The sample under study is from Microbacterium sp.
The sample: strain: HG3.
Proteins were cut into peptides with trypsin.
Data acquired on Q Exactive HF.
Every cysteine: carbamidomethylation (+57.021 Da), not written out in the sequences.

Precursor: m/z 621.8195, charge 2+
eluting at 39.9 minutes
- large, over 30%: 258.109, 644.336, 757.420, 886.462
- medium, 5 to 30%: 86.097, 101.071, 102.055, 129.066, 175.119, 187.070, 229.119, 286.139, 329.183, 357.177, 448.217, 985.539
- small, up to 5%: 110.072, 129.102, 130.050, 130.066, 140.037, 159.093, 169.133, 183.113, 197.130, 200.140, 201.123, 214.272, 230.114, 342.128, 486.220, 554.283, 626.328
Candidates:
1. AGEVELPVGSER - 0.99
Monoisotopic mass: 1241.6252 Da | Explained intensity: 92% | Bond coverage: 7 of 11 | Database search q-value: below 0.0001 | Observed mass: 1241.624 Da | Stretches of unproven order: A1-G2, P7-V8, G9-E11
Annotated peaks: 175.119 (y1), 448.217 (y4), 644.336 (y6), 757.420 (y7), 886.462 (y8), 985.539 (y9), 129.066 (b2), 258.109 (b3), 357.177 (b4), 486.220 (b5), 626.328 (y6-H2O), 101.071 (a2), 230.114 (a3), 329.183 (a4), 169.133 (internal-PV-CO), 187.070 (internal-GE), 197.130 (internal-PV), 201.123 (internal-EV-CO), 229.119 (internal-EV), 286.139 (internal-GEV), 86.097 (imm L/I), 102.055 (imm E)